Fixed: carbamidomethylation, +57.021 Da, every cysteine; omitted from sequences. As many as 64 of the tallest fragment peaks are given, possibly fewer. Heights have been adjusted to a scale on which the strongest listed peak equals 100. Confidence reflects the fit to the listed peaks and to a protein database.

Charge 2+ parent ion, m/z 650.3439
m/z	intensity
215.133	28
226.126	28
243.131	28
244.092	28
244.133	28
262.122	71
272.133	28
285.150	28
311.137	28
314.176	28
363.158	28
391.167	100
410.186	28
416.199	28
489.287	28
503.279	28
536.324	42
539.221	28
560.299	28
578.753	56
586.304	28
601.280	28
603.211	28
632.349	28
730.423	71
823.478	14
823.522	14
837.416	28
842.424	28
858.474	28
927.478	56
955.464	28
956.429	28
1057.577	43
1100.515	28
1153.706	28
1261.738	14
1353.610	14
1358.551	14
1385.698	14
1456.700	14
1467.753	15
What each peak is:
  243.131 b2
  314.176 b3
  560.299 y6
  730.423 y8
  858.474 y10
  1057.577 y13
Best match: LEAGAGAGLAVGGEK
Match confidence: 90%
Also possible: none
Matched intensity: 17%; Bond coverage: 5 of 14; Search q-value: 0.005; Residues whose order the peaks leave open: L1-E2, G4-A5, G6-A7, G8-L9, A10-K15

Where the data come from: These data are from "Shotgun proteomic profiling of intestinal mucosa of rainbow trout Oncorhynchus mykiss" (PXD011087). Organism(s): Oncorhynchus mykiss. The sample: material: posterior intestinal mucosa; treatment: mock exposure (sterile tryptic soya broth); time: 3 days post exposure; extract: FASP tryptic digest. The digestion used trypsin. The measurements were made on TripleTOF 5600.